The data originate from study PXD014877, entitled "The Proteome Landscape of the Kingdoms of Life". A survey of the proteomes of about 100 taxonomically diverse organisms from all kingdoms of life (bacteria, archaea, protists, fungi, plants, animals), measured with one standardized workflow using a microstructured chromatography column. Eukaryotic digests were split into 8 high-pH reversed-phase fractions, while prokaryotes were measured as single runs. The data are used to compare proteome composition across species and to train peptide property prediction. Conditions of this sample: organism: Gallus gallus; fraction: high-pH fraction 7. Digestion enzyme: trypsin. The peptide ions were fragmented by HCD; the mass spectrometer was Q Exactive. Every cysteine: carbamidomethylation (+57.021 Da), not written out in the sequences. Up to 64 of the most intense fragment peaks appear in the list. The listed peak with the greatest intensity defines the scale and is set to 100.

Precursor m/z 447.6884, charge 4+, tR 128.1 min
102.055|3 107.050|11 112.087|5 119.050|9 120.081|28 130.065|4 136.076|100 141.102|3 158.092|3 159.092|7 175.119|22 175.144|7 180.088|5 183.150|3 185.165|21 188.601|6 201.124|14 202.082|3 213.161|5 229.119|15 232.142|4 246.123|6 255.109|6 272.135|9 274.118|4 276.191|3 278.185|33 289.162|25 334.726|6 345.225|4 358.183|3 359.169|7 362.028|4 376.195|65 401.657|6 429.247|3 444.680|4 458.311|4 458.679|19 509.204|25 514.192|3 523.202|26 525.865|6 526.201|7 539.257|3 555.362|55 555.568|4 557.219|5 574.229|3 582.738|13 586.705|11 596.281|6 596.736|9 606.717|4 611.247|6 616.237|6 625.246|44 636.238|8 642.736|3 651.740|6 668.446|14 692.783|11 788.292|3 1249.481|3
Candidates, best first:
- LVSWYDNEFGYSNR with a calcium ion in place of two protons (+37.947 Da) (unlocalised): strong, 90%
Measured neutral mass: 1786.724 Da
Ions assigned:
102.055|3[immonium E] 107.050|11[?] 112.087|5[immonium R-17] 119.050|9[?] 120.081|28[immonium F] 130.065|4[?] 136.076|100[immonium Y] 141.102|3[?] 158.092|3[y1-17] 159.092|7[immonium W] 175.119|22[y1] 175.144|7[?] 180.088|5[y3-17^2+] 183.150|3[?] 185.165|21[a2] 188.601|6[y3^2+] 201.124|14[?] 202.082|3[internal SN] 213.161|5[b2] 229.119|15[?] 232.142|4[?] 246.123|6[internal SW-28] 255.109|6[?] 272.135|9[y2-17] 274.118|4[internal SW] 276.191|3[?] 278.185|33[?] 289.162|25[y2] 334.726|6[?] 345.225|4[?] 358.183|3[y3-18] 359.169|7[y3-17] 362.028|4[?] 376.195|65[y3] 401.657|6[?] 429.247|3[?] 444.680|4[?] 458.311|4[?] 458.679|19[?] 509.204|25[?] 514.192|3[?] 523.202|26[?] 525.865|6[?] 526.201|7[?] 539.257|3[y4] 555.362|55[?] 555.568|4[?] 557.219|5[?] 574.229|3[?] 582.738|13[?] 586.705|11[?] 596.281|6[y5] 596.736|9[?] 606.717|4[?] 611.247|6[?] 616.237|6[?] 625.246|44[?] 636.238|8[?] 642.736|3[y10-18^2+] 651.740|6[y10^2+] 668.446|14[?] 692.783|11[?] 788.292|3[y12^2+] 1249.481|3[b10]